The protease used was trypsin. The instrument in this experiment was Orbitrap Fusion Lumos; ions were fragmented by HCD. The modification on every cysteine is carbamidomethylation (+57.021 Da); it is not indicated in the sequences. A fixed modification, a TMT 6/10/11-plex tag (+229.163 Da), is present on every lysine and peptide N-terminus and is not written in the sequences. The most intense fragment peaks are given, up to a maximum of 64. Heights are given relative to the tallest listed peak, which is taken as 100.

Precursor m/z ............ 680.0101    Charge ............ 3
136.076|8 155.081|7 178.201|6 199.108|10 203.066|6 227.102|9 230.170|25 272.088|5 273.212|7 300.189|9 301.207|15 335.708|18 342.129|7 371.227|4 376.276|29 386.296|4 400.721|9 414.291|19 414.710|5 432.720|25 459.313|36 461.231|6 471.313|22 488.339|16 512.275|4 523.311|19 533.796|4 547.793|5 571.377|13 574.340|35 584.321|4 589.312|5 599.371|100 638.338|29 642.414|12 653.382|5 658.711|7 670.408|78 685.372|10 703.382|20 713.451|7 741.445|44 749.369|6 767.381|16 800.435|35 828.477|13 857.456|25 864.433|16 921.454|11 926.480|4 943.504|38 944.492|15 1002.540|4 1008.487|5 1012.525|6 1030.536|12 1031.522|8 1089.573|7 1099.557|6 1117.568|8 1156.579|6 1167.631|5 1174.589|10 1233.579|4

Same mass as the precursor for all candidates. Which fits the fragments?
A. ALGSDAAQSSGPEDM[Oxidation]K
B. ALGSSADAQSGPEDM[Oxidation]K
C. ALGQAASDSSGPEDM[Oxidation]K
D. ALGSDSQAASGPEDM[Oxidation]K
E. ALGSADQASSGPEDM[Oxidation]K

ALGQAASDSSGPEDM[Oxidation]K, labeled C. How many b and y ions does each candidate match? 16 for A, 15 for B, 20 for C, 15 for D and 16 for E.

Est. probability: 99%
Fragment matches: 155.081 is int GP; 199.108 is int PE-CO; 203.066 is int SD; 227.102 is int PE; 230.170 is intact tag; 273.212 is a1; 301.207 is b1; 342.129 is int PED; 376.276 is y1; 386.296 is a2; 400.721 is y5-CH4SO++; 414.291 is b2; 432.720 is y5++; 459.313 is y2-CH4SO; 461.231 is y6++; 471.313 is b3; 523.311 is y2; 571.377 is a4; 574.340 is y3-CH4SO; 599.371 is b4; 638.338 is y3; 642.414 is a5; 653.382 is b5-NH3; 670.408 is b5; 703.382 is y4-CH4SO; 713.451 is a6; 741.445 is b6; 749.369 is y4-H2O; 767.381 is y4; 800.435 is y5-CH4SO; 828.477 is b7; 857.456 is y6-CH4SO; 864.433 is y5; 921.454 is y6; 926.480 is b8-NH3; 943.504 is b8; 944.492 is y7-CH4SO; 1002.540 is a9; 1008.487 is y7; 1012.525 is b9-H2O; 1030.536 is b9; 1031.522 is y8-CH4SO; 1089.573 is a10; 1099.557 is b10-H2O; 1117.568 is b10; 1156.579 is b11-H2O; 1174.589 is b11; 1233.579 is y10-CH4SO